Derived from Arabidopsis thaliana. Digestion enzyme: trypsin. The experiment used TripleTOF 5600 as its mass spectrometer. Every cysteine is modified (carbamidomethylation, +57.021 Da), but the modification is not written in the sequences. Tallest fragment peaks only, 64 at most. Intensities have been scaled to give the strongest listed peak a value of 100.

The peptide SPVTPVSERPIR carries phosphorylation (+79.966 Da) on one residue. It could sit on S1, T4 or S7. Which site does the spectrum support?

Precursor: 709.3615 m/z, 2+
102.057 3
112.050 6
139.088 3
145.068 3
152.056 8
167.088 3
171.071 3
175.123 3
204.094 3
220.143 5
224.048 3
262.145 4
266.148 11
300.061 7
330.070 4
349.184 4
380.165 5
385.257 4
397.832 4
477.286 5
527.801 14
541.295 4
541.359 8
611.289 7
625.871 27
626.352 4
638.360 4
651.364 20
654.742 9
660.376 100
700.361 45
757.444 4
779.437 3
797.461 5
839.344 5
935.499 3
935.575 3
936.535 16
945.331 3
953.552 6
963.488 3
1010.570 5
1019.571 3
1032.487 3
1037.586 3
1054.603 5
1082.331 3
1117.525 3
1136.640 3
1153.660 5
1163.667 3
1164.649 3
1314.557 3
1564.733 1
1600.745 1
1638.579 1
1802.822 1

y9^2 at 527.801, y11^2 at 625.871 and y10 at 1153.660 will fit S1 but will not fit T4. The assignment to S1 agrees with y9^2 at 527.801, y11^2 at 625.871 and y8 at 953.552, while the assignment to S7 does not. The modified site is S1, giving S[Phospho]PVTPVSERPIR.

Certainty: confident, 99%
Matched peaks:
precursor-98^2 660.376
precursor-18^2 700.361
y11^2 625.871
y8-17 936.535
y9^2 527.801
b3-98 266.148
y4 541.359
y8 953.552
y8^2 477.286
y10 1153.660
y9 1054.603
y3 385.257
y6 757.444
b9-98 935.499
y9-17 1037.586
y10-17 1136.640